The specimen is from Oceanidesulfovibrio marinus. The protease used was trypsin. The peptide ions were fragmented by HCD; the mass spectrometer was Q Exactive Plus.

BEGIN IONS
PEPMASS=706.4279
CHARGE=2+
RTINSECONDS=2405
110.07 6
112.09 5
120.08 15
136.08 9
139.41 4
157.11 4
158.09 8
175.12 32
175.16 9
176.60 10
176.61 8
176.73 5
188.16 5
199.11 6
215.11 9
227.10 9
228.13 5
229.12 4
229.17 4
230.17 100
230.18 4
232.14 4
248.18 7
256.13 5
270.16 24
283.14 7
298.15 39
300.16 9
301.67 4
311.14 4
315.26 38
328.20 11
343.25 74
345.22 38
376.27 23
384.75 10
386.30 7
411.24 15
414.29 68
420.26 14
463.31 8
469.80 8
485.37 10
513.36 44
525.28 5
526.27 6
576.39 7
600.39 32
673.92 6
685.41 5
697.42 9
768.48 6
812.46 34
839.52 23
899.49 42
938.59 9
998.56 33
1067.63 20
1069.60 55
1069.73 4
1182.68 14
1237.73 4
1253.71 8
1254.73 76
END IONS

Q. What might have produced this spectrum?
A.
1) (tmt)-LAVSPAAVELGR - very strong

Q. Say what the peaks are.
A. 112.09: Imm-R-NH3 | 157.11: y1-H2O | 158.09: y1-NH3 | 175.12: y1 | 215.11: y2-NH3 | 229.12: int VE | 230.17: intact tag | 232.14: y2 | 256.13: int SPA | 300.16: int AVE | 315.26: a1 | 328.20: y3-NH3 | 343.25: b1 | 345.22: y3 | 386.30: a2 | 414.29: b2 | 485.37: a3 | 513.36: b3 | 600.39: b4 | 697.42: prec-H2O++ | 768.48: b6 | 812.46: y8 | 839.52: b7 | 899.49: y9 | 938.59: b8 | 998.56: y10 | 1067.63: b9 | 1069.60: y11 | 1237.73: b11

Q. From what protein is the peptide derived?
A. Phage Mu protein F like protein (E8L03_07975, A0ABX6NE38), residues 181 to 192; number of other genes with the same peptide: 1.

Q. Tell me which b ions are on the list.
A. b1, b2, b3, b4, b6, b7, b8, b9 and b11.

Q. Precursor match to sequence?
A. Theoretical m/z = 706.4272, thus error = +1.1 ppm.

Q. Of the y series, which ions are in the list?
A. y1, y2, y3, y8, y9, y10 and y11.